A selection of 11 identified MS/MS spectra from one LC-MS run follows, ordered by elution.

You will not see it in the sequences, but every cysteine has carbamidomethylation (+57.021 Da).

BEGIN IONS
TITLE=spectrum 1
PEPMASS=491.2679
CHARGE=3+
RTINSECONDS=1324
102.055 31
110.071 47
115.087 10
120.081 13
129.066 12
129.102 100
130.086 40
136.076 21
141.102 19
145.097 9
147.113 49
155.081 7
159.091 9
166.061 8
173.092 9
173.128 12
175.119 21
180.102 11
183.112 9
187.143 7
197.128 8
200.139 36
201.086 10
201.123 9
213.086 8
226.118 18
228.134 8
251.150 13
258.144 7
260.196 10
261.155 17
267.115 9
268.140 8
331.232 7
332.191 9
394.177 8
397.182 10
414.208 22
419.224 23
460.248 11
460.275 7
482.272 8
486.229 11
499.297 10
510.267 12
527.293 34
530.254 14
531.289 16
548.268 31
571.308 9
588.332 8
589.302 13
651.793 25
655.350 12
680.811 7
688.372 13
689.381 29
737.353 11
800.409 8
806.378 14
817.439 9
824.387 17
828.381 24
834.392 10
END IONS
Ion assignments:
ion	m/z
y1 +K	147.113
y2 +L	260.196
y3 +A	331.232
y4 +E	460.275
y5 +Q	588.332
y6 +T	689.381
y7 +Q	817.439
b3 +QRE	414.208
b4 +I	527.293
b5 +Q	655.350
y1-18	129.102
y1-17	130.086
y5-17	571.308
y7-17	800.409
b2-17	268.140
b3-17	397.182
b4-17	510.267
a4	499.297
internal QQTQ	486.229
E immonium	102.055
Proposed peptide: QREIQQTQEALK (confidence 0.99)
Formula: C61H106N20O22
Precursor mass error: +1.9 ppm
Share of listed intensity explained: 41%
Observed mass: 1470.782 Da

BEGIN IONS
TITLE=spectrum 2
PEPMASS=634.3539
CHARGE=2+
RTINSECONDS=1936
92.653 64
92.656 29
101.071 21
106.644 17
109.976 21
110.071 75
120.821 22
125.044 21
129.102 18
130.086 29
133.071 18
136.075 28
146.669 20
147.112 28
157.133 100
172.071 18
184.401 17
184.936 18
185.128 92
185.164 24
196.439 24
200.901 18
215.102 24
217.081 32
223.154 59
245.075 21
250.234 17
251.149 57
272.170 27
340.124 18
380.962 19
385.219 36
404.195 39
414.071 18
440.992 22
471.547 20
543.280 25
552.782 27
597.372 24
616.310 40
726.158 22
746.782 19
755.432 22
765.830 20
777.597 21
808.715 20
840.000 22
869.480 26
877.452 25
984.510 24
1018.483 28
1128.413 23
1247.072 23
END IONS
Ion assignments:
ion	m/z
y1 +K	147.112
y3 +HT	385.219
y5 +LV	597.372
y7 +GT	755.432
y8 +N	869.480
y9 +D	984.510
b2 +AL	185.128
y1-18	129.102
y1-17	130.086
b11-17^2	552.782
a2	157.133
H immonium	110.071
Proposed peptide: ALVDNGTLVHTK (confidence 0.99)
Formula: C55H94N16O18
Precursor mass error: +0.0 ppm
Share of listed intensity explained: 33%
Source protein: Histone H1 (A0A671VCQ7)
Location: 78-89
Observed mass: 1266.693 Da

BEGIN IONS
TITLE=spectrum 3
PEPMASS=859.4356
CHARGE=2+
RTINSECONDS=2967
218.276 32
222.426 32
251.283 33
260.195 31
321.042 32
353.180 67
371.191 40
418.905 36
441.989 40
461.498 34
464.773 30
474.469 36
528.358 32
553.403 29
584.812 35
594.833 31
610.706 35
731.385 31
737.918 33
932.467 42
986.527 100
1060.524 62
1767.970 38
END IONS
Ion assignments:
ion	m/z
y2 +LK	260.195
y6	731.385
y8 +NS	932.467
y9 +Q	1060.524
b3 +ELQ	371.191
b3-18	353.180
Proposed peptide: ELQSTVQNSNVEELK (confidence 0.90)
Formula: C71H120N20O29
Precursor mass error: +2.1 ppm
Share of listed intensity explained: 30%
Source protein: RAD50 double strand break repair protein (RAD50, A0A671V2P3)
Location: 487-501
Observed mass: 1716.857 Da

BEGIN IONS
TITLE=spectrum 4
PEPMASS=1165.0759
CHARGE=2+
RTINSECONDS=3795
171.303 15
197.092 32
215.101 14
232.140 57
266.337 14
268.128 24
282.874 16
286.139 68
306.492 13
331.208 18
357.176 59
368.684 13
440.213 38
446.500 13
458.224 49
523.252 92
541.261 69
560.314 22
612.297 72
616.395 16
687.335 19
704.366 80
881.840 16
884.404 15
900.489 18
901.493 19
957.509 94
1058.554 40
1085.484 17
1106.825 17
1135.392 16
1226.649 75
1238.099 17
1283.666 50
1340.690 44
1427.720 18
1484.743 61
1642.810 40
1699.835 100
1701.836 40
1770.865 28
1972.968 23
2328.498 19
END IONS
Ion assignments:
ion	m/z
y2 +GR	232.140
y3 +V	331.208
y6 +GTA	560.314
y8 +GS	704.366
y10 +PV	900.489
y11 +G	957.509
y12 +T	1058.554
y14 +PA	1226.649
y15 +G	1283.666
y16 +G	1340.690
y17 +S	1427.720
y18 +G	1484.743
y20 +GT	1642.810
y21 +G	1699.835
y22 +A	1770.865
y24 +TT	1972.968
b2 +[Acetyl]-AT	215.101
b3 +A	286.139
b4 +A	357.176
b5 +T	458.224
b8 +TAG	687.335
b2-18	197.092
b3-18	268.128
b5-18	440.213
b6-18	541.261
b7-18	612.297
b11-18	884.404
b14-18	1085.484
y10 M+1	901.493
Proposed peptide: [Acetyl]-ATAATTAGGTGSGGPATGPVGSGTAVGR (confidence 0.99)
Formula: C94H157N31O38
Precursor mass error: +2.9 ppm
Share of listed intensity explained: 80%
Source protein: SWI/SNF related, matrix associated, actin dependent regulator of chromatin subfamily c member 2 (smarcc1a, A0A671UVZ3)
Location: 2-29
Observed mass: 2328.137 Da

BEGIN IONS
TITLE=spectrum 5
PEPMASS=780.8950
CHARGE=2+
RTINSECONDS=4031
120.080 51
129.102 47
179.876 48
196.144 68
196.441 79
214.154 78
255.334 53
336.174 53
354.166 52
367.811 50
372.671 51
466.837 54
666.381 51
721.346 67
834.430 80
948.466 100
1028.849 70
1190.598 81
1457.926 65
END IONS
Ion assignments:
ion	m/z
y6	721.346
y7 +L	834.430
y8 +N	948.466
y10 +LE	1190.598
b3-17	354.166
a2	214.154
Proposed peptide: QLELENLSTQETR (confidence 0.90)
Formula: C64H109N19O26
Precursor mass error: -2.3 ppm
Share of listed intensity explained: 38%
Source protein: Tyrosine-protein phosphatase non-receptor type (PTPN1, A0A671U7W7)
Location: 155-167
Observed mass: 1559.775 Da

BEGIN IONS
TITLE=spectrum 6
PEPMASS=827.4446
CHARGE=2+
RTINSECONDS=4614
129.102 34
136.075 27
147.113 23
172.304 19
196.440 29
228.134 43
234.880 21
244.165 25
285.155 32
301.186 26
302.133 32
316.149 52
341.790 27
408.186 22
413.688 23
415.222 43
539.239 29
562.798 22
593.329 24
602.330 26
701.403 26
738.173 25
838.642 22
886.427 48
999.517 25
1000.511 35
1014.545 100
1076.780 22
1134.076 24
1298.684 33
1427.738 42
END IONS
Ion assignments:
ion	m/z
y1 +K	147.113
y2 +P	244.165
y4 +GN	415.222
y8	886.427
y9 +L	999.517
y12 +SVL	1298.684
b2 +VQ	228.134
b3 +G	285.155
y1-18	129.102
Proposed peptide: VQGASVLLDQDIGNPK (confidence 0.99)
Formula: C71H120N20O25
Precursor mass error: +0.8 ppm
Share of listed intensity explained: 31%
Source protein: F-box protein 22 (FBXO22, A0A671WF76)
Location: 275-290
Observed mass: 1652.875 Da

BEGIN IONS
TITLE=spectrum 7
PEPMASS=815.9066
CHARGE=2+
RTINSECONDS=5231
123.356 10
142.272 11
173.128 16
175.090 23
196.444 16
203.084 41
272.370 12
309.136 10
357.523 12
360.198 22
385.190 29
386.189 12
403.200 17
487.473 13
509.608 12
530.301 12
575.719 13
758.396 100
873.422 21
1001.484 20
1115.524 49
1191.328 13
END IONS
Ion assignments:
ion	m/z
y3 +QGR	360.198
y5 +GI	530.301
y9	1001.484
y10 +N	1115.524
b2 +MA	203.084
b4 +IS	403.200
b7 +INQ	758.396
b8 +D	873.422
b4-18	385.190
a2	175.090
Proposed peptide: MAISINQDPMGIQGR (confidence 0.99)
Formula: C67H115N21O22S2
Precursor mass error: +1.2 ppm
Share of listed intensity explained: 69%
Source protein: Alpha-galactosidase (NAGA, A0A671WXG3)
Location: 303-317
Observed mass: 1629.799 Da

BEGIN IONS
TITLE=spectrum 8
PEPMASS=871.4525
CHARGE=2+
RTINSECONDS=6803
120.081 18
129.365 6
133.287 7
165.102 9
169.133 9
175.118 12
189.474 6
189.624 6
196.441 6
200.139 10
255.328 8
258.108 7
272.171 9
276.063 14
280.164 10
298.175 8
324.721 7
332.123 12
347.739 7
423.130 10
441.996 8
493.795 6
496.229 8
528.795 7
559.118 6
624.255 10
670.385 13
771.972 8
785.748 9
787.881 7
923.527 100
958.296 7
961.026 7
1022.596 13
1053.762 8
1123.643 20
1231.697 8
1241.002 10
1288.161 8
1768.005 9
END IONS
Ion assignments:
ion	m/z
y1 +R	175.118
y6	670.385
y9 +PGV	923.527
y10 +V	1022.596
y11 +T	1123.643
b3 +FCD	423.130
internal CD	276.063
internal PVT-18	280.164
internal PVT	298.175
F immonium	120.081
Proposed peptide: FCDPVTVPGVPGVLER (confidence 0.90)
Formula: C78H124N20O23S
Precursor mass error: +2.0 ppm
Share of listed intensity explained: 48%
Source protein: UBC core domain-containing protein (LOC115589783, A0A671TNC2)
Location: 62-77
Observed mass: 1740.890 Da

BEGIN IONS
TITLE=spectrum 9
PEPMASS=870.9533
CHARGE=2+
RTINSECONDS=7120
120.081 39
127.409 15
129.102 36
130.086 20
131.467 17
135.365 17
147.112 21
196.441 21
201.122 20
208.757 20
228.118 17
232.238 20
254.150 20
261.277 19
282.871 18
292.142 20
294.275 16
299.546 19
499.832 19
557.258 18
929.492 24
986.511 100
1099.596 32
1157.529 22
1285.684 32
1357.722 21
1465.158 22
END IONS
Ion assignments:
ion	m/z
y1 +K	147.112
y8	929.492
y9 +G	986.511
y10 +L	1099.596
y11 +W	1285.684
b3 +VGP	254.150
y1-17	130.086
a2	129.102
Proposed peptide: VGPMAWLGPQTDEVIK (confidence 0.90)
Formula: C79H125N19O23S
Precursor mass error: +0.2 ppm
Share of listed intensity explained: 43%
Source protein: Ferrochelatase (FECH, A0A671UZC8)
Location: 327-342
Observed mass: 1739.892 Da

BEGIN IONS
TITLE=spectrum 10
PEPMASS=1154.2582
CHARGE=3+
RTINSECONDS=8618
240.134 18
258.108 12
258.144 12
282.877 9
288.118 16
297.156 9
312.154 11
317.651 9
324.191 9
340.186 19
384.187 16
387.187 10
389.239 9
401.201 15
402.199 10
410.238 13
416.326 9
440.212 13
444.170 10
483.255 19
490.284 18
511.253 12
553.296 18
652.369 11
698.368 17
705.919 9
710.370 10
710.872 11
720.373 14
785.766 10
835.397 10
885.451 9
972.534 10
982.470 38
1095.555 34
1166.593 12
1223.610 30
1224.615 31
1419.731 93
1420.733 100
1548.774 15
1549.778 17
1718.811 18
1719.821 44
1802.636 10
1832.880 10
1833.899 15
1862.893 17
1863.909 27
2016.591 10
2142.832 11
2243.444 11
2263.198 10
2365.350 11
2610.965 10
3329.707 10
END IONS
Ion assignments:
ion	m/z
y3 +LEK	389.239
y4 +T	490.284
y6 +TE	720.373
y7 +D	835.397
y8 +F	982.470
y9 +I	1095.555
y10 +A	1166.593
y11 +G	1223.610
y13 +PV	1419.731
y13^2	710.370
y14 +E	1548.774
y17 +GEQ	1862.893
b4	402.199
b10	972.534
y2-18	258.144
y32-17	3329.707
b3-18	297.156
b4-18	384.187
b5-18	483.255
internal PIE	340.186
internal ETVG	387.187
internal GEQE	444.170
y13^2 M+1	710.872
y11 M+1	1224.615
y13 M+1	1420.733
y14 M+1	1549.778
y17 M+1	1863.909
Proposed peptide: NISSVSISLASPIETVGEQEPVGAIFDTETLEK (confidence 0.90)
Formula: C151H246N36O56
Precursor mass error: +0.6 ppm
Share of listed intensity explained: 62%
Source protein: Desmoplakin b (LOC115591463, A0A671W225)
Location: 4402-4434
Observed mass: 3459.753 Da

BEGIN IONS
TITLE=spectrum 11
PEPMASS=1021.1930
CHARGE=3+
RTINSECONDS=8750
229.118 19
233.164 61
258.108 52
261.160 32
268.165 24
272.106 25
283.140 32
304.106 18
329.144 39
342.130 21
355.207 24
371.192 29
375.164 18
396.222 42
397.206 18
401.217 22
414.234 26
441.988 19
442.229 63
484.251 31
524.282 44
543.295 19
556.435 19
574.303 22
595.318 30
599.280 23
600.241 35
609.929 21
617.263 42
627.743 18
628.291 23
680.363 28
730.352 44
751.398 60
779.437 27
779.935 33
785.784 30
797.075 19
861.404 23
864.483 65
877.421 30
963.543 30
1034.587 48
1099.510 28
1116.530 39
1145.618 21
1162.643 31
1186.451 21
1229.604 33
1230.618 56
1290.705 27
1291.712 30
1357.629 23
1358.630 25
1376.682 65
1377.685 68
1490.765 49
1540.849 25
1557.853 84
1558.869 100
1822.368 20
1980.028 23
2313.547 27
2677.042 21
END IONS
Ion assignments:
ion	m/z
y5	680.363
y6 +A	751.398
y7 +L	864.483
y8 +V	963.543
y9 +A	1034.587
y10 +Q	1162.643
y11 +Q	1290.705
y14 +PGL	1557.853
y14^2	779.437
b3 +AAD	258.108
b4 +A	329.144
b5 +L	442.229
b7 +AD	628.291
b14	1357.629
y10-17	1145.618
y14-17	1540.849
a5	414.234
internal PGL	268.165
internal PGQ	283.140
internal ADAL	371.192
internal PGLQ	396.222
internal LADP	397.206
internal PGLQQ	524.282
internal PGLQQA	595.318
internal PGQYGN	617.263
y14^2 M+1	779.935
y11 M+1	1291.712
b14 M+1	1358.630
y14 M+1	1558.869
Proposed peptide: AADALADPGQYGNLFPGLQQAVLAEQYLK (confidence 0.90)
Formula: C139H213N35O43
Precursor mass error: +0.5 ppm
Share of listed intensity explained: 52%
Source protein: Coatomer subunit beta' (LOC115572341, A0A671W6E6)
Location: 784-812
Observed mass: 3060.557 Da

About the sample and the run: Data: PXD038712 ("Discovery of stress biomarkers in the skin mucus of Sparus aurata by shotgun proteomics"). In terms of species, the sample is from Sparus aurata. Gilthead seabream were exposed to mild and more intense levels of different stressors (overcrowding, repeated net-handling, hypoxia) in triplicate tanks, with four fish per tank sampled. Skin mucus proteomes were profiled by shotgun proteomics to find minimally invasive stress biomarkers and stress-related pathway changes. Skin mucus diluted, solubilised with DTT/EDTA buffer, cleaned up with a 2D clean-up kit, SP3 preparation, trypsin/LysC digestion; nanoLC C18 (50 cm) on Q Exactive, positive DDA top-10 HCD. Sample conditions: material: skin mucus; treatment: hypoxia. Protease for the digest: trypsin. Mass spectrometer: Q Exactive.